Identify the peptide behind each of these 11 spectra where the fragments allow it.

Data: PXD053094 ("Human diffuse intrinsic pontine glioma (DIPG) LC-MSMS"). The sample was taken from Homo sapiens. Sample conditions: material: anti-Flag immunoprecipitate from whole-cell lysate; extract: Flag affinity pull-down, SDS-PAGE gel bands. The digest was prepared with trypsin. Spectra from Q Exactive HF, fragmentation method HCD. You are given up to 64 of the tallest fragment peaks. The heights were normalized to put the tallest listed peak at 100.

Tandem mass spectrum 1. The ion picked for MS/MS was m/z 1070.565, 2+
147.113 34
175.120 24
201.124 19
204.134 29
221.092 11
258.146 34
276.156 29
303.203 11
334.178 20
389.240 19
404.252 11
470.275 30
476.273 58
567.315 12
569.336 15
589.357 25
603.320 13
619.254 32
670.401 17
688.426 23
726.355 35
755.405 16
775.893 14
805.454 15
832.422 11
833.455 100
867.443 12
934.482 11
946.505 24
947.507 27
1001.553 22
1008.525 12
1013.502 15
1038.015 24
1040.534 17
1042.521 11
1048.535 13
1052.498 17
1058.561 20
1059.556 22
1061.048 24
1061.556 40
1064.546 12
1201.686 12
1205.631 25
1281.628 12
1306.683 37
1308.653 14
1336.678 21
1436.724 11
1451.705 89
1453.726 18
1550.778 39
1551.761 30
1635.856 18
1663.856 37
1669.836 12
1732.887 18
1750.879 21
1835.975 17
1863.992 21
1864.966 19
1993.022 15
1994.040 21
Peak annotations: 147.11 [y1]; 276.16 [y2]; 389.24 [y3]; 476.27 [y4]; 589.36 [y5]; 688.43 [y6]; 934.48 [y8]; 1306.68 [y12]; 1669.84 [y15]; 470.28 [b4]; 569.34 [b5]; 670.40 [b6]; 833.46 [b7]; 1001.55 [b9]; 1058.56 [b10]; 1205.63 [b11]; 603.32 [b11^2+]; 1336.68 [b12]; 1451.71 [b13]; 726.36 [b13^2+]; 1550.78 [b14]; 775.89 [b14^2+]; 1663.86 [b15]; 832.42 [b15^2+]; 1750.88 [b16]; 1863.99 [b17]; 1993.02 [b18]; 258.15 [y2-H2O]; 1064.55 [y9-NH3]; 1040.53 [b10-H2O]; 1732.89 [b16-H2O]; 867.44 [b16-NH3^2+]; 805.45 [a7]; 1635.86 [a15]; 1835.98 [a17]; 1061.05 [parent-H2O^2+]; 1061.56 [parent-NH3^2+]; 201.12 [internal VT]; 619.25 [internal PAGFMD]; 1059.56 [b10 13C]; 1994.04 [b18 13C]
Suggested sequence: VRVDVTYPAGFMDVISIEK with an M+1 precursor, 99%
Molecular formula: C97H155N23O29S; Calculated monoisotopic mass: 2138.1082 Da; Species: Homo sapiens

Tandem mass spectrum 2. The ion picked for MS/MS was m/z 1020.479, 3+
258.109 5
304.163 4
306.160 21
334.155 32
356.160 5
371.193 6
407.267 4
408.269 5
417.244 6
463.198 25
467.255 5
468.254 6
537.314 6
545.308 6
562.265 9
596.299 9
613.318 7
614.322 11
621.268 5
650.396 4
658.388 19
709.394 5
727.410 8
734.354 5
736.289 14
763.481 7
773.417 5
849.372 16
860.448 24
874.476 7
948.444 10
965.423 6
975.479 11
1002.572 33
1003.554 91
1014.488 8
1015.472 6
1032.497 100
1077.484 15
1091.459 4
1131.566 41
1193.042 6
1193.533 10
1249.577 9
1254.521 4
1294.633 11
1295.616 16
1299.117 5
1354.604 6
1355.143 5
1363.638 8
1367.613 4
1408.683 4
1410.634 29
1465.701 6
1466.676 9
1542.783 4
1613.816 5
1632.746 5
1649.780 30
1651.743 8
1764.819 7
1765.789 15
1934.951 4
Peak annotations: 304.16 [y2]; 417.24 [y3]; 545.31 [y4]; 658.39 [y5]; 773.42 [y6]; 860.45 [y7]; 975.48 [y8]; 1032.50 [y9]; 1131.57 [y10]; 1294.63 [y11]; 1408.68 [y12]; 1465.70 [y13]; 1649.78 [y15]; 1764.82 [y16]; 1193.04 [y22^2+]; 1249.58 [y23^2+]; 1299.12 [y24^2+]; 1363.64 [y25^2+]; 334.16 [b2]; 463.20 [b3]; 562.27 [b4]; 1295.62 [b11]; 1410.63 [b12]; 1651.74 [b15]; 1765.79 [b16]; 1015.47 [y9-NH3]; 1632.75 [y15-NH3]; 306.16 [a2]; 356.16 [internal PSGN]; 371.19 [internal QLE]
Suggested sequence: FWEVISD[Dehydrated]EHGIDPSGNYVGDSDLQLER, 45% or FWEVIS[Dehydrated]DEHGIDPSGNYVGDSDLQLER, 20% or FWEVISDE[Dehydrated]HGIDPSGNYVGDSDLQLER, 20% or another sequence or form, 15%
Species: Homo sapiens

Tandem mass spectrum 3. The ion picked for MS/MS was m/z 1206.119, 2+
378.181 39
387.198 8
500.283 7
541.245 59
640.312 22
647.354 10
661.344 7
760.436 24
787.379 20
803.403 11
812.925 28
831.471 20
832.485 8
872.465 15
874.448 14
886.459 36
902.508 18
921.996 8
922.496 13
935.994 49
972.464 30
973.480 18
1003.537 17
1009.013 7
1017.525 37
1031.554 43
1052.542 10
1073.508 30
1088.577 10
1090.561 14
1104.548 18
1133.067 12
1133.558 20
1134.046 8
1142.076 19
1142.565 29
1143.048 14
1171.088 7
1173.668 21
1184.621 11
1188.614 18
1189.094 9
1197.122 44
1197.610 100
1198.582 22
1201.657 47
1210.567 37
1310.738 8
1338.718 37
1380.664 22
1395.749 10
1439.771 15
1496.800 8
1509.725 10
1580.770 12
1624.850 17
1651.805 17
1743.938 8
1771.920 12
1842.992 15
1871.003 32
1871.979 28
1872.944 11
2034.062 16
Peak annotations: 378.18 [y3]; 541.25 [y4]; 640.31 [y5]; 787.38 [y6]; 972.46 [y8]; 1073.51 [y9]; 1210.57 [y10]; 1380.66 [y12]; 1509.73 [y13]; 1580.77 [y14]; 1651.81 [y15]; 387.20 [b3]; 500.28 [b4]; 647.35 [b5]; 760.44 [b6]; 831.47 [b7]; 902.51 [b8]; 1031.55 [b9]; 1088.58 [b10]; 1201.66 [b11]; 1338.72 [b12]; 1439.77 [b13]; 1496.80 [b14]; 1624.85 [b15]; 812.93 [b15^2+]; 1771.92 [b16]; 886.46 [b16^2+]; 1871.00 [b17]; 935.99 [b17^2+]; 2034.06 [b18]; 1017.53 [b18^2+]; 1104.55 [b19^2+]; 1133.07 [b20^2+]; 1184.62 [b11-NH3]; 661.34 [b12-NH3^2+]; 1009.01 [b18-NH3^2+]; 1173.67 [a11]; 1842.99 [a17]; 1197.12 [parent-H2O^2+]; 1197.61 [parent-NH3^2+]
Suggested sequence: RTELFIAAEGIHTGQFVYC[Propionamide]GK, 90%
Molecular formula: C109H167N29O31S; Calculated monoisotopic mass: 2410.2104 Da; Species: Homo sapiens

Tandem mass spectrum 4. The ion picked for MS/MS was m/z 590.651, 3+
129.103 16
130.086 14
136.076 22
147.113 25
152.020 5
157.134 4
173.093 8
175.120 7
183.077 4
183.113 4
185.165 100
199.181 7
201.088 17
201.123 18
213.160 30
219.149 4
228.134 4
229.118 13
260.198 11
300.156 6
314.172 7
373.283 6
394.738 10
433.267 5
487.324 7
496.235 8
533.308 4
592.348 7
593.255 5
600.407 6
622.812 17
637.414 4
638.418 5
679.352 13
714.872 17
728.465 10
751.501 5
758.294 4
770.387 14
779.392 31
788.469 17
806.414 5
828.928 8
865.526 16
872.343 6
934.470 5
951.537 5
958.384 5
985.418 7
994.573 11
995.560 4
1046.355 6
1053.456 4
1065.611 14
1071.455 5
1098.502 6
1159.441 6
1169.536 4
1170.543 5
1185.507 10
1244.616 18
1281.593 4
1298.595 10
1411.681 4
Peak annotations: 175.12 [y1]; 1244.62 [y11]; 622.81 [y11^2+]; 679.35 [y12^2+]; 714.87 [y13^2+]; 779.39 [y14^2+]; 828.93 [y15^2+]; 213.16 [b2]; 770.39 [y14-H2O^2+]; 185.17 [a2]; 300.16 [internal VEA]; 314.17 [internal EAL]
Suggested sequence: LVEALC[Trioxidation]AAGHRAELLR, 35% or another sequence or form, 65%

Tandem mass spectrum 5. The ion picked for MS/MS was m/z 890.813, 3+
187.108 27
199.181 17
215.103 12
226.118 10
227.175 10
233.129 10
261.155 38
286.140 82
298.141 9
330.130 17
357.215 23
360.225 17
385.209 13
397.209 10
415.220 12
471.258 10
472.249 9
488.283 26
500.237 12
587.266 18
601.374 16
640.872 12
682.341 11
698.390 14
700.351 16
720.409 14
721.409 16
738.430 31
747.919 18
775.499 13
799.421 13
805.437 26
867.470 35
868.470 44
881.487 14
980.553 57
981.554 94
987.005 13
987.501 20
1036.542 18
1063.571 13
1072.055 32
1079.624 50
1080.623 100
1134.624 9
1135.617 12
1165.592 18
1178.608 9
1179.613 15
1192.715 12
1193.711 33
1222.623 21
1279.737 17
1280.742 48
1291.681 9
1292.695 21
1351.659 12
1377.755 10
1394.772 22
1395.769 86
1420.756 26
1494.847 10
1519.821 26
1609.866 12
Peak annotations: none made
Suggested sequence: unassigned

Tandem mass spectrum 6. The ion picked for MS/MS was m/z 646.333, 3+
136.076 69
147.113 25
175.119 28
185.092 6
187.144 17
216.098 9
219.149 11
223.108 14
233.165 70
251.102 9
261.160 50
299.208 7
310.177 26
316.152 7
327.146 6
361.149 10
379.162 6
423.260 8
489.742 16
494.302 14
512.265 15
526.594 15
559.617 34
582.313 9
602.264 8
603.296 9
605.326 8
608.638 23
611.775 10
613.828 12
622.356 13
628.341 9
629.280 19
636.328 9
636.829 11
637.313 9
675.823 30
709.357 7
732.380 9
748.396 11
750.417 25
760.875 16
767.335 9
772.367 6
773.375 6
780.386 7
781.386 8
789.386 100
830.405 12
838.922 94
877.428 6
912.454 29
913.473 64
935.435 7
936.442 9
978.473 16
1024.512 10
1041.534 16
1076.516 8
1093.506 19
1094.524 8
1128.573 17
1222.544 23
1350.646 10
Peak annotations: 175.12 [y1]; 310.18 [y4^2+]; 877.43 [y6]; 978.47 [y7]; 489.74 [y7^2+]; 1093.51 [y8]; 1222.54 [y9]; 611.78 [y9^2+]; 1350.65 [y10]; 675.82 [y10^2+]; 760.88 [y12^2+]; 789.39 [y13^2+]; 526.59 [y13^3+]; 838.92 [y14^2+]; 559.62 [y14^3+]; 912.45 [y15^2+]; 608.64 [y15^3+]; 261.16 [b2]; 780.39 [y13-H2O^2+]; 830.41 [y14-NH3^2+]; 233.17 [a2]; 299.21 [internal GIK]
Suggested sequence: IFVGGIKEDTEEH[Carbamidomethyl]HLR, 25% or LFVGGIKEDTEEH[Carbamidomethyl]HLR, 25% or IFVGGIKEDTEEHH[Carbamidomethyl]LR, 20% or another sequence or form, 30%

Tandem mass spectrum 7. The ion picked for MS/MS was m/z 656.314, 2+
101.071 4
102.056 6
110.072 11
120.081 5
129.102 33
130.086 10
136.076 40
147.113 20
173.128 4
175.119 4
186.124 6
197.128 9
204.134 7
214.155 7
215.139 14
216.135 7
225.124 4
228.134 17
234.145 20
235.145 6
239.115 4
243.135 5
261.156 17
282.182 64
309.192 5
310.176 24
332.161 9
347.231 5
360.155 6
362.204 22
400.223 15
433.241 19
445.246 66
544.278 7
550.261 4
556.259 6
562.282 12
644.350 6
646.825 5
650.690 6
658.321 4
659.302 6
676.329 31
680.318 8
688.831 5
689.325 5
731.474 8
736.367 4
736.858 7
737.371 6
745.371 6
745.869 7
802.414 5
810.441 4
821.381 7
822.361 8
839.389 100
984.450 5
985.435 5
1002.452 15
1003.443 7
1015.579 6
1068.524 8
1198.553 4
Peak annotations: 147.11 [y1]; 204.13 [y2]; 261.16 [y3]; 362.20 [y4]; 433.24 [y5]; 562.28 [y6]; 676.33 [y7]; 839.39 [y8]; 1002.45 [y9]; 310.18 [b3]; 129.10 [y1-H2O]; 130.09 [y1-NH3]; 186.12 [y2-H2O]; 544.28 [y6-H2O]; 658.32 [y7-H2O]; 659.30 [y7-NH3]; 821.38 [y8-H2O]; 822.36 [y8-NH3]; 984.45 [y9-H2O]; 985.44 [y9-NH3]; 282.18 [a3]; 360.16 [internal N[Ammonia-loss]VY]; 102.06 [E immonium]; 136.08 [Y immonium]
Suggested sequence: IN[Ammonia-loss]VYYNEATGGK, 25% or another sequence or form, 75%

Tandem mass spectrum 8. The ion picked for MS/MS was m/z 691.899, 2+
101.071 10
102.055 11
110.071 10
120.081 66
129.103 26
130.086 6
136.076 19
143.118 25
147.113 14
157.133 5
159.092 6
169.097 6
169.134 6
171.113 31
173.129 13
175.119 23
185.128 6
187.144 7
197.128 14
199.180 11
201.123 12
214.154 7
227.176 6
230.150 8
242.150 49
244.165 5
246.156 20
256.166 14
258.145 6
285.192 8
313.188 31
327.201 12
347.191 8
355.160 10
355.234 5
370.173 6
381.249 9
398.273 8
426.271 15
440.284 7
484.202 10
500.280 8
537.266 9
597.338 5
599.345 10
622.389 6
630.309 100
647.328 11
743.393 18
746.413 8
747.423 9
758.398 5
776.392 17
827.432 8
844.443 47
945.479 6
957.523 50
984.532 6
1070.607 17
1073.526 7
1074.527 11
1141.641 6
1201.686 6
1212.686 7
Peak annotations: 147.11 [y1]; 347.19 [y3]; 630.31 [y5]; 743.39 [y6]; 844.44 [y7]; 957.52 [y8]; 1070.61 [y9]; 1141.64 [y10]; 1212.69 [y11]; 171.11 [b2]; 242.15 [b3]; 313.19 [b4]; 426.27 [b5]; 129.10 [y1-H2O]; 130.09 [y1-NH3]; 258.15 [y2-H2O]; 622.39 [b7-H2O]; 143.12 [a2]; 214.15 [a3]; 285.19 [a4]; 398.27 [a5]; 157.13 [internal AL-CO]; 185.13 [internal AL]; 199.18 [internal LL-CO]; 227.18 [internal LL]; 256.17 [internal AAL]; 355.16 [internal PE[Carbamidomethyl]A]; 355.23 [internal VAAL]; 484.20 [internal PE[Carbamidomethyl]AE]; 102.06 [E immonium]
Suggested sequence: AVAALLTIPE[Carbamidomethyl]AEK, 75% or another sequence or form, 25%

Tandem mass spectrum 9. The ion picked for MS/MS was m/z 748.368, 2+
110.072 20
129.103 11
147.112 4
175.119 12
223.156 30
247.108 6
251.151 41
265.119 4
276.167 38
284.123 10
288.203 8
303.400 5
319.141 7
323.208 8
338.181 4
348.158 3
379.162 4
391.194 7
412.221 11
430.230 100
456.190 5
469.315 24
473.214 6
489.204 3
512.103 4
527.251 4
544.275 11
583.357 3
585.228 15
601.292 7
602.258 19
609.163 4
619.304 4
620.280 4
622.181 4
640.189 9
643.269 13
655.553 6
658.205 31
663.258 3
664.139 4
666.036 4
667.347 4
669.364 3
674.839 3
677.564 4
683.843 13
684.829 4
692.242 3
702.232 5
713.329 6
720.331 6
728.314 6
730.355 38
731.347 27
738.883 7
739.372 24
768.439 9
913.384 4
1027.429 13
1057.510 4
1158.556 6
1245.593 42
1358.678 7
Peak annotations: 147.11 [y1]; 469.32 [y4]; 583.36 [y5]; 768.44 [y7]; 1057.51 [y9]; 1158.56 [y10]; 1245.59 [y11]; 1358.68 [y12]; 251.15 [b2]; 338.18 [b3]; 913.38 [b8]; 1027.43 [b9]; 129.10 [y1-H2O]; 223.16 [a2]; 739.37 [parent-H2O^2+]; 323.21 [internal PPK]; 110.07 [H immonium]
Suggested sequence: HLSTC[Propionamide]DGQNPPKK, 75% or another sequence or form, 25%

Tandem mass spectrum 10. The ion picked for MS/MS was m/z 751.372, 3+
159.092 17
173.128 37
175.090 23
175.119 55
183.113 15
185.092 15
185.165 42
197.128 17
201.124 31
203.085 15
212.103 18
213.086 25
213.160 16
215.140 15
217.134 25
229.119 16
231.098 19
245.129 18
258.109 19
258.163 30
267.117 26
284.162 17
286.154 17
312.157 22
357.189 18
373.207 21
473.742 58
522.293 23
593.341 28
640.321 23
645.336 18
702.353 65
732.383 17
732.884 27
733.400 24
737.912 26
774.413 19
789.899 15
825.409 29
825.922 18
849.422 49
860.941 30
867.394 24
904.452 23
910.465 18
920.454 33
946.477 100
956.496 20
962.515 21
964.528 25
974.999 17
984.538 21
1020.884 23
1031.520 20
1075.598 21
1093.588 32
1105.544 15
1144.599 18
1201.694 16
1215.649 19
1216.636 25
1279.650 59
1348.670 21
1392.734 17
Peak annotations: 175.12 [y1]; 593.34 [y5]; 964.53 [y7]; 1093.59 [y8]; 1279.65 [y10]; 640.32 [y10^2+]; 1392.73 [y11]; 732.38 [y12^2+]; 789.90 [y13^2+]; 825.41 [y14^2+]; 860.94 [y15^2+]; 910.47 [y16^2+]; 975.00 [y17^2+]; 203.09 [b2]; 175.09 [a2]; 258.11 [internal AAD]; 159.09 [W immonium]; 732.88 [y12^2+ 13C]
Suggested sequence: MATEVAADALGEEWK[Carbamidomethyl]GYVVR, 60% or MATEVAADALGEE[Carbamidomethyl]WKGYVVR, 10% or another sequence or form, 30%

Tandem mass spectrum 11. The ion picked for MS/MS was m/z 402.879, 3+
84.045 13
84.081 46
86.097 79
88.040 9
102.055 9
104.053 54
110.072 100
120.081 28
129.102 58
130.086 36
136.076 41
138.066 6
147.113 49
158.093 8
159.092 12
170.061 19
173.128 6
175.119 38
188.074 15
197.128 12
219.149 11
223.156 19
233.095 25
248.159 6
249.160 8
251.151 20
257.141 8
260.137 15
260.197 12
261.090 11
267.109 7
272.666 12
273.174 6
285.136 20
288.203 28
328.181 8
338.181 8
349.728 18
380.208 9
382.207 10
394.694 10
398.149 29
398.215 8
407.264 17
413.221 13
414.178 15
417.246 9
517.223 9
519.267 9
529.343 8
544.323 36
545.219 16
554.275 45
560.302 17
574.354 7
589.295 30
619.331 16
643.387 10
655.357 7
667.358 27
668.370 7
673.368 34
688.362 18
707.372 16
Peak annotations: 175.12 [y1]; 288.20 [y2]; 417.25 [y3]; 589.30 [y5]; 688.36 [y6]; 382.21 [b4]; 519.27 [b5]; 260.14 [b5^2+]; 338.18 [b7^2+]; 158.09 [a2]; 84.05 [E-H2O immonium]; 86.10 [L/I immonium]; 88.04 [D immonium]; 102.06 [E immonium]; 110.07 [H immonium]
Suggested sequence: QGT[Dehydrated]LHVGDEIR, 85% or another sequence or form, 15%
Molecular formula: C51H83N17O17; Calculated monoisotopic mass: 1205.6153 Da; Species: Homo sapiens